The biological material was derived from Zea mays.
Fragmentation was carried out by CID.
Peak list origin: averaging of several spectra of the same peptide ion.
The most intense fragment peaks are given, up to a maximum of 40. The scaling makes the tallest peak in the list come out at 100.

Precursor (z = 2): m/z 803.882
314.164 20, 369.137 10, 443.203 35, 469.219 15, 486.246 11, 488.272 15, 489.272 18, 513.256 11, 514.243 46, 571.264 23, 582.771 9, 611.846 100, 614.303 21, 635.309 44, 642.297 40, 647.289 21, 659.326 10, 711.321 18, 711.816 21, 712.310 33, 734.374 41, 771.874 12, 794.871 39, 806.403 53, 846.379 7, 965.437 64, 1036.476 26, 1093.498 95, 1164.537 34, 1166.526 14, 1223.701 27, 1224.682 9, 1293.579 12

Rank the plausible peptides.
LAEEAGAC[Carbamidomethyl]AVM[Oxidation]ALER 0.99

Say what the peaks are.
488.27 → y4
635.31 → y5
734.37 → y6
965.44 → y8
1036.48 → y9
1093.50 → y10
1164.54 → y11
582.77 → y11²⁺
1293.58 → y12
647.29 → y12²⁺
711.82 → y13²⁺
314.16 → b3
443.20 → b4
514.24 → b5
571.26 → b6
642.30 → b7
486.25 → a5
614.30 → a7
771.87 → parent-CH4SO²⁺
794.87 → parent-H2O²⁺
712.31 → y13²⁺ iso1

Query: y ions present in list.
y4, y5, y6, y8, y9, y10, y11, y12 and y13.

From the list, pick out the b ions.
b3, b4, b5, b6 and b7.

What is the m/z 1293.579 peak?
m/z: 1293.579 | Ion: y12 | Description: the last 12 residues (EAGACAVMALER), charge 1+